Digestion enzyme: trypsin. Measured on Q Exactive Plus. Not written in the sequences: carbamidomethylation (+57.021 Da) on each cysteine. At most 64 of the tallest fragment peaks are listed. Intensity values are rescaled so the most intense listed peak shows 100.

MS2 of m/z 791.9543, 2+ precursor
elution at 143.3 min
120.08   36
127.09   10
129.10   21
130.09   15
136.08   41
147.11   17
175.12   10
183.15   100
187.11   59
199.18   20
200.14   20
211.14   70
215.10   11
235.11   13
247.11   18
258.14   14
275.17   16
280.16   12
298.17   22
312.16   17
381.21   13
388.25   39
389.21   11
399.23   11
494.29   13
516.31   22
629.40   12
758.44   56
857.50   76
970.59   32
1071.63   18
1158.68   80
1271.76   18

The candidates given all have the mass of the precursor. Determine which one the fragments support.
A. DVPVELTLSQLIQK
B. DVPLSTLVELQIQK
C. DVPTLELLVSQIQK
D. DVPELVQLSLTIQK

B fits best. For the b and y ions, the match counts are 7 for A, 13 for B, 7 for C and 6 for D.

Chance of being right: 99%
Peak annotations: 129.10 [y1-H2O], 130.09 [y1-NH3], 147.11 [y1], 183.15 [PL-CO internal], 187.11 [a2], 211.14 [PL internal], 215.10 [b2], 258.14 [y2-NH3], 275.17 [y2], 280.16 [PLS-H2O internal], 298.17 [PLS internal], 312.16 [b3], 388.25 [y3], 516.31 [y4], 629.40 [y5], 758.44 [y6], 857.50 [y7], 970.59 [y8], 1071.63 [y9], 1158.68 [y10], 1271.76 [y11]